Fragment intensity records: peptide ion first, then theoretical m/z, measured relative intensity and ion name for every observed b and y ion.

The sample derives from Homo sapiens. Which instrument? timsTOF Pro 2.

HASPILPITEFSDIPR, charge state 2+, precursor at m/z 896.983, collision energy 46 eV
296.1353(0.625) (b3), 385.2558(0.507) (y3), 393.1881(0.706) (b4), 506.2722(1.000) (b5)
619.3562(0.316) (b6), 716.4090(0.515) (b7), 734.3832(0.441) (y6), 829.4930(0.765) (b8)
863.4258(0.331) (y7), 930.5407(0.463) (b9), 964.4734(0.507) (y8), 1059.5834(0.676) (b10)
1174.6102(0.272) (y10), 1287.6943(0.610) (y11), 1408.7107(0.243) (b13), 1497.8312(0.419) (y13)
1584.8632(0.456) (y14)

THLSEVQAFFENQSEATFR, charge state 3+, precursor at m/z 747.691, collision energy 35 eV
352.1979(0.745) (b3), 398.2034(0.812) (b7^2), 423.2350(0.711) (y3), 433.7220(1.000) (b8^2)
476.7278(0.543) (y8^2), 494.2722(0.557) (y4), 568.2725(0.450) (b5), 580.7904(0.342) (b10^2)
623.3148(0.591) (y5), 645.3117(0.215) (b11^2), 667.3409(0.584) (b6), 710.3468(0.765) (y6)
723.8361(0.899) (y12^2), 766.3624(0.671) (b13^2), 795.3995(0.356) (b7), 838.4053(0.477) (y7)
866.4366(0.765) (b8), 952.4483(0.443) (y8), 1013.5051(0.604) (b9), 1081.4908(0.148) (y9)
1160.5735(0.282) (b10), 1228.5593(0.450) (y10), 1289.6161(0.221) (b11), 1375.6277(0.295) (y11)

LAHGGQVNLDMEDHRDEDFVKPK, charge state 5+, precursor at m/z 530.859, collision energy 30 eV
282.6481(0.713) (b6^2), 436.2303(0.554) (b5), 471.3289(0.350) (y4), 564.2889(1.000) (b6)
618.3973(0.376) (y5), 635.8306(0.433) (y10^2), 663.3573(0.376) (b7), 693.3441(0.299) (y11^2)
777.4002(0.325) (b8), 862.4669(0.439) (y7)

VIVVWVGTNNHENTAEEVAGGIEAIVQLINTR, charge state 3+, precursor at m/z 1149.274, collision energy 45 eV
390.2096(0.496) (y3), 411.2966(0.584) (b4), 616.3777(0.620) (y5), 692.4014(1.000) (y13^2)
696.4443(0.549) (b6), 727.9199(0.814) (y14^2), 744.4363(0.354) (y6), 753.4658(0.496) (b7)
843.5047(0.398) (y7), 854.5134(0.664) (b8), 906.4967(0.805) (y17^2), 942.0153(0.876) (y18^2)
946.9605(0.584) (b17^2), 996.4947(0.558) (b18^2), 1027.6259(0.558) (y9), 1032.0133(0.717) (b19^2)
1060.5240(0.682) (b20^2), 1145.5768(0.779) (b22^2), 1156.6685(0.593) (y10), 1210.0980(0.628) (b23^2)
1269.7526(0.690) (y11), 1302.1587(0.805) (b25^2), 1326.7739(0.575) (y12), 1383.7954(0.549) (y13)
1454.8325(0.381) (y14), 1472.2642(0.867) (b28^2), 1528.8062(0.646) (b29^2), 1617.3311(0.080) (y30^2)

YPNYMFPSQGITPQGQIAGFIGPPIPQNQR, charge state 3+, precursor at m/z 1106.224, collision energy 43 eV
475.2643(1.000) (y8^2), 503.7751(0.246) (y9^2), 538.2296(0.223) (b4), 560.3171(0.212) (y10^2)
633.8513(0.266) (y11^2), 642.3318(0.432) (y5), 662.3621(0.316) (y12^2), 669.2701(0.136) (b5)
816.3385(0.138) (b6), 818.4519(0.184) (y15^2), 852.4686(0.311) (y7), 913.3913(0.113) (b7)
949.5214(0.316) (y8), 959.5183(0.246) (y18^2), 1006.5428(0.234) (y9), 1066.5842(0.025) (y20^2)
1119.6270(0.116) (y10), 1128.4819(0.090) (b9), 1185.5034(0.025) (b10), 1298.5874(0.178) (b11)
1323.7168(0.181) (y12), 1324.7008(0.110) (y25^2), 1394.7539(0.099) (y13), 1399.6351(0.155) (b12)
1496.6879(0.025) (b13)

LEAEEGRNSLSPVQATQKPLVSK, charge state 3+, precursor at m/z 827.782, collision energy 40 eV
234.1448(0.447) (y2), 243.1339(0.395) (b2), 333.2133(0.572) (y3), 450.7793(0.540) (y8^2)
493.7305(0.790) (b9^2), 543.3501(0.855) (y5), 550.2725(0.520) (b10^2), 550.3271(0.697) (y10^2)
572.2562(0.540) (b5), 593.7886(0.770) (b11^2), 599.8613(0.612) (y11^2), 642.3149(0.750) (b12^2)
648.3877(0.447) (y12^2), 671.4450(0.401) (y6), 691.8492(0.480) (b13^2), 691.9037(0.434) (y13^2)
755.8784(0.585) (b14^2), 785.3788(0.487) (b7), 791.3970(0.684) (b15^2), 799.5036(0.408) (y7)
841.9208(0.822) (b16^2), 899.4218(0.460) (b8), 900.5513(1.000) (y8), 905.9501(0.691) (b17^2)
955.5446(0.454) (y18^2), 971.5884(0.204) (y9), 1075.0660(0.809) (b20^2), 1099.5378(0.467) (b10)
1099.6470(0.395) (y10), 1120.1057(0.631) (y21^2), 1124.6002(0.500) (b21^2), 1168.1162(0.665) (b22^2)
1184.6270(0.250) (y22^2), 1186.5698(0.395) (b11), 1198.7155(0.296) (y11), 1295.7682(0.276) (y12)
1382.6910(0.335) (b13), 1510.7496(0.224) (b14)

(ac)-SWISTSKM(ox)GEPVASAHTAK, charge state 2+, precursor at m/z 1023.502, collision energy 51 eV
316.1292(1.000) (b2), 429.2133(0.466) (b3), 516.2453(0.901) (b4), 685.3628(0.557) (y7)
784.4312(0.466) (y8), 1617.7900(0.382) (y16)